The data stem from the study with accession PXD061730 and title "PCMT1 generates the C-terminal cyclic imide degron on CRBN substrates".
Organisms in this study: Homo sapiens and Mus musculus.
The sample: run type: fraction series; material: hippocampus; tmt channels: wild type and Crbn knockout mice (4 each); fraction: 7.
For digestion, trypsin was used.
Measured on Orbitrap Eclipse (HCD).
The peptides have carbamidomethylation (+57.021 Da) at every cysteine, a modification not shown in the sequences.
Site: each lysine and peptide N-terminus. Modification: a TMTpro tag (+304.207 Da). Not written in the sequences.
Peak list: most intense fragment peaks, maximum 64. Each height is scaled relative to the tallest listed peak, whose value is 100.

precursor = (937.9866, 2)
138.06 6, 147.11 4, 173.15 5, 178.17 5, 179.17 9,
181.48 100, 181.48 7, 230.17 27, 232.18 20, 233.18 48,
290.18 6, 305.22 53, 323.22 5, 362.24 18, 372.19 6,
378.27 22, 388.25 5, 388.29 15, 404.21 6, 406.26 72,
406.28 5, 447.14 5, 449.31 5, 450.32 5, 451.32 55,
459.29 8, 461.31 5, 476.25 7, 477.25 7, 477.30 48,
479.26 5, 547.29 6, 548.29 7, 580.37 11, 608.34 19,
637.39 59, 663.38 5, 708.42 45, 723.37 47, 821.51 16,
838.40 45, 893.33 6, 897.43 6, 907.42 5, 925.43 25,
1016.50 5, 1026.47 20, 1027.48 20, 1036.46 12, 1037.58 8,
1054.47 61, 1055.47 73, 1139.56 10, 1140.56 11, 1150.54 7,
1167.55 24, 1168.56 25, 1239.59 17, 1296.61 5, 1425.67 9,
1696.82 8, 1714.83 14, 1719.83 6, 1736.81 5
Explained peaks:
305.22 → intact tag
378.27 → a(1)
406.26 → b(1)
447.14 → internal-DN[Deamidated]SE
449.31 → a(2)
451.32 → y(1)
459.29 → b(2)-18
477.30 → b(2)
580.37 → y(2)
608.34 → b(3)
637.39 → y(3)
708.42 → y(4)
723.37 → b(4)
821.51 → y(5)
838.40 → b(5)
897.43 → a(6)
907.42 → b(6)-18
925.43 → b(6)
1026.47 → a(7)
1027.48 → a(7) M+1
1036.46 → b(7)-18
1037.58 → y(7)
1054.47 → b(7)
1055.47 → b(7) M+1
1139.56 → a(8)
1140.56 → a(8) M+1
1167.55 → b(8)
1168.56 → b(8) M+1
Match: TAMDN[Deamidated]SEIAGEK (99%)
Backbone bonds with an ion: 11 of 11 | Protein's organism: Mus musculus | Order taken from the database: none